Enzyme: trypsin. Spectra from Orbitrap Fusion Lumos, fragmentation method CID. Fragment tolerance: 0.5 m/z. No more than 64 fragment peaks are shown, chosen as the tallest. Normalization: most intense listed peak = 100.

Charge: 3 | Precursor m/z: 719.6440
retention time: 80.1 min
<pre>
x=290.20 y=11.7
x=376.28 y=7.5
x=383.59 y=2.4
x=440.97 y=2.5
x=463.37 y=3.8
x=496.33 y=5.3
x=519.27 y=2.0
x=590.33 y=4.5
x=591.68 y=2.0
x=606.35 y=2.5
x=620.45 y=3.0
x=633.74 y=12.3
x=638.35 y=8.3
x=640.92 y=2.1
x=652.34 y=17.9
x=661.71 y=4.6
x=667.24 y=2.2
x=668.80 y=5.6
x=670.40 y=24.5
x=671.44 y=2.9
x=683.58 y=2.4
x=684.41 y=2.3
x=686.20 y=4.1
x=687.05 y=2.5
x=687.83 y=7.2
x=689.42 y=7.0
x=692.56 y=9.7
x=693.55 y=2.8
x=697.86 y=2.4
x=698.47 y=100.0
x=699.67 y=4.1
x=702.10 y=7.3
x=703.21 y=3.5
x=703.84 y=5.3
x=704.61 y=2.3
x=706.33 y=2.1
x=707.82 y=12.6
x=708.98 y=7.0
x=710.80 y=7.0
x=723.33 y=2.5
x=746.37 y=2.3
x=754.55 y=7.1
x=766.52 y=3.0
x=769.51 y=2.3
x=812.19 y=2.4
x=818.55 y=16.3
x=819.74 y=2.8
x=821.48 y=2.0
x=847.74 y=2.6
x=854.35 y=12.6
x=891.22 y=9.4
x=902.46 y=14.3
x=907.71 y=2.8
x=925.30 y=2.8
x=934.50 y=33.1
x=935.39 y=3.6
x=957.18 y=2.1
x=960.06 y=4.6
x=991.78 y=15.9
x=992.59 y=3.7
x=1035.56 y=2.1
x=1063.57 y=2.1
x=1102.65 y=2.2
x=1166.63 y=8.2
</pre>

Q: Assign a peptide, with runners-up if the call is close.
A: (+229.16)-NVM(+15.99)LDC(+57.02)GMHMGFNDDR [confident]

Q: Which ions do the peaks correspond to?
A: 290.20 [y2] | 496.33 [y8^2+] | 519.27 [y4] | 652.34 [b9^2+] | 670.40 [y11^2+] | 723.33 [y6] | 818.55 [b5] | 819.74 [b5 isotope] | 854.35 [y7] | 934.50 [b14^2+] | 991.78 [b15^2+ or y8] | 1035.56 [b7] | 1166.63 [b8]

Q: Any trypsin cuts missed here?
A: Missed cleavages: none.

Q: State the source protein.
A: Integrator complex subunit 11 (INTS11, Q5TA45), residues 28 to 43.

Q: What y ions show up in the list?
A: y2, y4, y6, y7, y8 and y11.

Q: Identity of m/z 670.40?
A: m/z 670.40 is assigned as y11^2+, that is, the last 11 residues (CGMHMGFNDDR), charge 2+.